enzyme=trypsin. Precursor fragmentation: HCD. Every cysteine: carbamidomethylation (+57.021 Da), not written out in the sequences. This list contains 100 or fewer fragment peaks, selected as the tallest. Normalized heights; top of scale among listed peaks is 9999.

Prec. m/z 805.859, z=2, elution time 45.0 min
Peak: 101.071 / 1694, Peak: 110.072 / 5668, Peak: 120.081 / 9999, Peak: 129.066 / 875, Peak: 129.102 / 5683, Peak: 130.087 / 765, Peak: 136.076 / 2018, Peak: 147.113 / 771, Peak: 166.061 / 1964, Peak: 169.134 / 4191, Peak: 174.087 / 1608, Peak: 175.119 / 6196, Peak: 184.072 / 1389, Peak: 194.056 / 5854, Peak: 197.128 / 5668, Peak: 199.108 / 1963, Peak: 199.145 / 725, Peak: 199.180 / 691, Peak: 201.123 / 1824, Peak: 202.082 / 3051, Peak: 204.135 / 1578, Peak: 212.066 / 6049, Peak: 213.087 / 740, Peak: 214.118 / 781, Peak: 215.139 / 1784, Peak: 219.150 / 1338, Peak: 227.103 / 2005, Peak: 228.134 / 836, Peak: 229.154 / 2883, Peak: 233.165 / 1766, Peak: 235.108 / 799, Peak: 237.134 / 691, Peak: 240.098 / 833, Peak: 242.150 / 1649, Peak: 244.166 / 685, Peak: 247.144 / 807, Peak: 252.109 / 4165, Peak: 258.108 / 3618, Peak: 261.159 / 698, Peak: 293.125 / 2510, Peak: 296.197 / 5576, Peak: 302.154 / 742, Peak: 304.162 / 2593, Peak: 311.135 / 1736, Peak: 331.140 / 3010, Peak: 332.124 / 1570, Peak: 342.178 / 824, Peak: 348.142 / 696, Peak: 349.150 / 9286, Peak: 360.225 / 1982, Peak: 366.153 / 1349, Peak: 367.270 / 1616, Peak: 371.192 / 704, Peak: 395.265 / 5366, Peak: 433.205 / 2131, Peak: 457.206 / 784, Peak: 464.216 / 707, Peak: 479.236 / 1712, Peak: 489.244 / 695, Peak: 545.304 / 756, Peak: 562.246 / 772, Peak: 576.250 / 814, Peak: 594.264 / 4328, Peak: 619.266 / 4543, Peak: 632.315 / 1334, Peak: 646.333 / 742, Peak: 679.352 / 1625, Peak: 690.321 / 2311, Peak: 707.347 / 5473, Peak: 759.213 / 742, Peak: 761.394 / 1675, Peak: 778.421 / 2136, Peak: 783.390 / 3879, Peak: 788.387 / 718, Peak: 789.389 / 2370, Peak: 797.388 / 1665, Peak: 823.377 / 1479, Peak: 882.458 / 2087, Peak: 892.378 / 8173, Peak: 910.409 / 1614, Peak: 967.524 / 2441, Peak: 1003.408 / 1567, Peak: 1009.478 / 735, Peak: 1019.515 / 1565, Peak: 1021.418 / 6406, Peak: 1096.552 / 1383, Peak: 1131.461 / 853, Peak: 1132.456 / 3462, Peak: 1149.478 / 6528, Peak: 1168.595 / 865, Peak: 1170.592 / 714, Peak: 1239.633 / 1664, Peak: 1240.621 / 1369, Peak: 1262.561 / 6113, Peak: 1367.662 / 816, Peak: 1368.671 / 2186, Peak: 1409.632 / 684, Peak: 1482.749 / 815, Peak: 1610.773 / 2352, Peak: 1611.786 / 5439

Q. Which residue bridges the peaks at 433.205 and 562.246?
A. The two peaks differ by 129.041; this matches glutamate (E), residue mass 129.043.

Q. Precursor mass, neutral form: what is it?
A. The calculation (m/z − 1.00728) × 2 returns 1609.703 Da.

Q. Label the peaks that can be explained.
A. 175.12 (y1), 304.16 (y2), 433.21 (y3), 562.25 (y4), 619.27 (y5), 892.38 (y7), 1021.42 (y8), 1149.48 (y9), 1262.56 (y10), 1409.63 (y11), 202.08 (b2), 349.15 (b3), 1003.41 (y8-H2O), 1131.46 (y9-H2O), 1132.46 (y9-NH3), 184.07 (b2-H2O), 331.14 (b3-H2O), 332.12 (b3-NH3), 174.09 (a2), 371.19 (int. LQE), 101.07 (immonium Q), 120.08 (immonium F)

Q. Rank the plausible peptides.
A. NSFLQESWGEEER
ID confidence: very high

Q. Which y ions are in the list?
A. y1, y2, y3, y4, y5, y7, y8, y9, y10 and y11.

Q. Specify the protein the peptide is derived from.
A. Galectin-8 (LGALS8, O00214, Homo sapiens), residues 242 to 254.